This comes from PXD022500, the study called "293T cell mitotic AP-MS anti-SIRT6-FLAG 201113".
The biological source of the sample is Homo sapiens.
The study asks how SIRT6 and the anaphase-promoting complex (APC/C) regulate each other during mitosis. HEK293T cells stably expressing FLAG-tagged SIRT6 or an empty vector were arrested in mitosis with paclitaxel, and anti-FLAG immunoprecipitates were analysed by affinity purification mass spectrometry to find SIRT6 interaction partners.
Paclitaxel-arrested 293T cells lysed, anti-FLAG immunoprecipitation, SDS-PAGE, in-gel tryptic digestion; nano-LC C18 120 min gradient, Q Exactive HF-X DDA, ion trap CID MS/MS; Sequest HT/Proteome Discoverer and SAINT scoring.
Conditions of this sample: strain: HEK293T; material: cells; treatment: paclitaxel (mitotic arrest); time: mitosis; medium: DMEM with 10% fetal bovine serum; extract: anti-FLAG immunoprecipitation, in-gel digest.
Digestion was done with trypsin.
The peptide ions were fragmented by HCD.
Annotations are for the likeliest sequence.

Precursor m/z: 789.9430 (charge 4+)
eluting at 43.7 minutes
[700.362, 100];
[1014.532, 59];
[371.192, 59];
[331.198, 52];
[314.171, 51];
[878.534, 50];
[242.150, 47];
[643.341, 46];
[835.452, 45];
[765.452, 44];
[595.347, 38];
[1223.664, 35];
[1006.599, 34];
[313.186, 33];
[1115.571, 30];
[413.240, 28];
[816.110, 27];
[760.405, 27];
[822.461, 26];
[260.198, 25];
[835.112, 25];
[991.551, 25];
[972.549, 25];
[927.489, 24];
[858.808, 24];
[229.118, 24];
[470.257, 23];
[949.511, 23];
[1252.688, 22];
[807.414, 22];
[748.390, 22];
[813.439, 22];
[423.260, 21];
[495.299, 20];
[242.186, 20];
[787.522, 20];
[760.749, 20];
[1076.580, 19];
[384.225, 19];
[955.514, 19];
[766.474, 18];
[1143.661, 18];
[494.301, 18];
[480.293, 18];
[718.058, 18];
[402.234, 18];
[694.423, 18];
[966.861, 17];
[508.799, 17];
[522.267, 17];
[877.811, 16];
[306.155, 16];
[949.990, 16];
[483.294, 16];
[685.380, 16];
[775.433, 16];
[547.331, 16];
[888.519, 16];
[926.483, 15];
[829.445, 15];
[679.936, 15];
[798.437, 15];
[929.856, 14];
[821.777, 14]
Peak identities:
  260.198 y2 +LK
  423.260 y3 +Y
  494.301 y4 +A
  595.347 y5 +T
  694.423 y6 +V
  765.452 y7 +A
  878.534 y8 +L
  1006.599 y9 +Q
  1143.661 y10 +H
  829.445 y14(2+)
  1014.532 y17(2+) +LQE
  1223.664 y21(2+)
  816.110 y21(3+)
  858.808 y22(3+) +K
  972.549 y25(3+) +EVI
  242.150 b2 +(+57.02)-AL
  371.192 b3 +E
  470.257 b4 +V
  508.799 b9(2+)
  760.405 b19(3+)
  821.777 b21(3+) +LA
  242.186 y2-H2O
  306.155 internal-PAH
  313.186 internal-QLA
ID: (+57.02)-ALEVIKPAHILQEKEEQHQLAVTAYLK [about even, 50%]; alternatively ALEVIK(+57.02)PAHILQEKEEQHQLAVTAYLK [less likely, 10%]
The doubt is over which residue is modified.
Measured neutral mass: 3155.743 Da